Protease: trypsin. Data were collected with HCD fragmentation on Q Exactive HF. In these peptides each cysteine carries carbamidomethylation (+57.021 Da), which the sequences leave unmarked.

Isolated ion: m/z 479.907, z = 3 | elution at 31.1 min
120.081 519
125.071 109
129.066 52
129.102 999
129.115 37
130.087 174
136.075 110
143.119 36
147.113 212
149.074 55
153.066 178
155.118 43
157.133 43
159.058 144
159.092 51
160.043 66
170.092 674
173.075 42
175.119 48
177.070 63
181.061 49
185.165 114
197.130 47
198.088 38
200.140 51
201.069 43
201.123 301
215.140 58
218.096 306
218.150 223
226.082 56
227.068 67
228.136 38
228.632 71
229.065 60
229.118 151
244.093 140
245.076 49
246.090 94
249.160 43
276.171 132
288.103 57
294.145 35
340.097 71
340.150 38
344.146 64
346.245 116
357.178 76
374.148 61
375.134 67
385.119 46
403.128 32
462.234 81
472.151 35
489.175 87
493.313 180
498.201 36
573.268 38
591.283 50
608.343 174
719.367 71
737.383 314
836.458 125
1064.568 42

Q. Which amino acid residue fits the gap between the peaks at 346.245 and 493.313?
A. The spacing of 147.068 matches phenylalanine (F), whose residue mass is 147.068.

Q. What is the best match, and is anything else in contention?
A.
* NMQDLVEDFKAK (0.99)

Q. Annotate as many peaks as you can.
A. y1 (147.113), y2 (218.150), y3 (346.245), y4 (493.313), y5 (608.343), y6 (737.383), y7 (836.458), y9 (1064.568), b2 (246.090), b3 (374.148), b4 (489.175), y1-H2O (129.102), y1-NH3 (130.087), y2-H2O (200.140), y2-NH3 (201.123), y6-H2O (719.367), b2-NH3 (229.065), b4-NH3 (472.151), a2 (218.096), internal ED-H2O (227.068), internal DL (229.118), internal QD (244.093), internal ED (245.076), internal FK (276.171), internal VED (344.146), internal QDL (357.178), internal MQD (375.134), internal DFKA (462.234), immonium F (120.081)